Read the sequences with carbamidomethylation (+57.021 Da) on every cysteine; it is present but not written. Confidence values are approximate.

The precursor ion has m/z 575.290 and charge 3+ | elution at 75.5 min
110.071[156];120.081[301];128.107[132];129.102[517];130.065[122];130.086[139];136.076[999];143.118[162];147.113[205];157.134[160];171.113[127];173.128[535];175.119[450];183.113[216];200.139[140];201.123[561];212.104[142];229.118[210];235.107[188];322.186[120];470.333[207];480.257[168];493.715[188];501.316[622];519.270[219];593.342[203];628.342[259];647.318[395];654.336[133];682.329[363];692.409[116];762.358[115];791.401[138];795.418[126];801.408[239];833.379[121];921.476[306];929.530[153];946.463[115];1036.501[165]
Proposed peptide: VTALETYLADPCKDK
Probability correct: 90%
Other candidates: none
Modifications: only the fixed ones
Cleavages seen: 6 of 14
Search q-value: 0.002
Organism: Tenebrio molitor
Stretches of unproven order: V1-T2, A3-Y7, P11-D14
Peak assignments: y_1 = 147.113, y_5 = 647.318, y_6 = 762.358, y_7 = 833.379, y_8 = 946.463, b_2 = 201.123, y_1-H2O = 129.102, y_1-NH3 = 130.086, b_2-H2O = 183.113, a_2 = 173.128, Y immonium = 136.076

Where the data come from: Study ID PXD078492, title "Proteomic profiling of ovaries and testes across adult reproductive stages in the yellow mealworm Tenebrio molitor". This one is from Tenebrio molitor. The sample: material: ovary; time: 1 days post-eclosion. Enzymatic digestion was performed using trypsin. Measured on Q Exactive HF (HCD).